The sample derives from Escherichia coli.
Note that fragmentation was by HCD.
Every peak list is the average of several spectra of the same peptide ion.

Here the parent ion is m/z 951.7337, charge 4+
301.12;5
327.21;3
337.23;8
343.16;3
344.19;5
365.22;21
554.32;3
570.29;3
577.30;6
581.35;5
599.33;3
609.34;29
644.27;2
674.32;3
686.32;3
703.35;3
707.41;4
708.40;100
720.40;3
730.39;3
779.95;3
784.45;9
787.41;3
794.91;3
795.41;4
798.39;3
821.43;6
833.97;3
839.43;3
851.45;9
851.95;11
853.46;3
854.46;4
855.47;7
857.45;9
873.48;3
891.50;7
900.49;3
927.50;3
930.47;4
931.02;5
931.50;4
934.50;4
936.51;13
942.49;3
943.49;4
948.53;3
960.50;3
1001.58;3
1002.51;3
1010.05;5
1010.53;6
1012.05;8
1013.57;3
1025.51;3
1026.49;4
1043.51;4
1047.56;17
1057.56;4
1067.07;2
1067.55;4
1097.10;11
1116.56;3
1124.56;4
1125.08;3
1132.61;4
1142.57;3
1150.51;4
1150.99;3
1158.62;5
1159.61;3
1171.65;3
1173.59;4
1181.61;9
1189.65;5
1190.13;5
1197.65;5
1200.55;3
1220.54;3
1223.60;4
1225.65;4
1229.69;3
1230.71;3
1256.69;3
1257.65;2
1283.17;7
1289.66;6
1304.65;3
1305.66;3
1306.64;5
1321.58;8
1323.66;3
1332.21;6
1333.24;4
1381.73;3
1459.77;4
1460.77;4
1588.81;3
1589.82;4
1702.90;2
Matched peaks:
- 720.40: y7
- 857.45: y8
- 1057.56: y10
- 1158.62: y11
- 1289.66: y12
- 1459.77: y14
- 730.39: y14^2+
- 1588.81: y15
- 794.91: y15^2+
- 851.45: y16^2+
- 936.51: y18^2+
- 1010.05: y19^2+
- 1067.07: y20^2+
- 1124.56: y21^2+
- 1181.61: y22^2+
- 1323.66: b24^2+
- 703.35: y7-NH3
- 839.43: y8-H2O
- 927.50: y18-H2O^2+
- 1043.51: b19-NH3^2+
- 795.41: y15^2+ M+1
- 851.95: y16^2+ M+1
- 1067.55: y20^2+ M+1
- 1159.61: y11 M+1
- 1460.77: y14 M+1
- 1589.82: y15 M+1
Best match: C[Carbamidomethyl]TTNC[Carbamidomethyl]LAPLAKVINDNFGIIEGLMTTVHATTATQK (confidence 0.90)
Mods: carbamidomethylation on C1 and carbamidomethylation on C5
Bond coverage: 13 of 34
Species: Escherichia coli
Stretches of unproven order: C1-I13, G18-I19, G22-L23, T26-V27, A29-K35